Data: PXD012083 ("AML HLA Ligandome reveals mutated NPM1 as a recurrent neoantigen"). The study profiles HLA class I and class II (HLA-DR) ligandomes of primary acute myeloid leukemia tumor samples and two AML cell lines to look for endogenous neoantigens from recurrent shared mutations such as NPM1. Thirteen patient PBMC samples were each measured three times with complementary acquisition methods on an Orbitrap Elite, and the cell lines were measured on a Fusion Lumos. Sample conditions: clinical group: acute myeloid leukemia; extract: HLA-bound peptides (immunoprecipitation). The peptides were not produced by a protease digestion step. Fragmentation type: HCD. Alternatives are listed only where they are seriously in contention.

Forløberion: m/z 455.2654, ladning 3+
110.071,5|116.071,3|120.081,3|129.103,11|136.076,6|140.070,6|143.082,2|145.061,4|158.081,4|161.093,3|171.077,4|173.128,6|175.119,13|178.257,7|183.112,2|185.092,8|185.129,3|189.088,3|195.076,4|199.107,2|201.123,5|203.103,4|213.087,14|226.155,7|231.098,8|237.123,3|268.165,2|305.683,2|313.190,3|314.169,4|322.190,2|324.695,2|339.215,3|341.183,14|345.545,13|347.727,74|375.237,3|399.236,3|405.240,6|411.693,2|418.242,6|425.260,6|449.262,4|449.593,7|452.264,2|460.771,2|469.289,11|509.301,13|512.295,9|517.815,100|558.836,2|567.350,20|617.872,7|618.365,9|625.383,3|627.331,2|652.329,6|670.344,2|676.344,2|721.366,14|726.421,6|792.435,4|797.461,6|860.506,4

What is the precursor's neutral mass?
It is 1362.774 Da, since (m/z − 1.00728) × 3 gives that value.

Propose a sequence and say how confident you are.
1) ETVPKDLRHLR [high, 99%]

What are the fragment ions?
175.119 → y1
425.260 → y3
347.727 → y5++
405.240 → y6++
469.289 → y7++
517.815 → y8++
345.545 → y8+++
567.350 → y9++
617.872 → y10++
231.098 → b2
670.344 → b6
339.215 → y5-NH3++
460.771 → y7-NH3++
509.301 → y8-NH3++
558.836 → y9-NH3++
213.087 → b2-H2O
652.329 → b6-H2O
203.103 → a2
449.262 → precursor-H2O+++
449.593 → precursor-NH3+++
173.128 → int TV-CO
183.112 → int TV-H2O
201.123 → int TV
226.155 → int PK
341.183 → int PKD
110.071 → imm H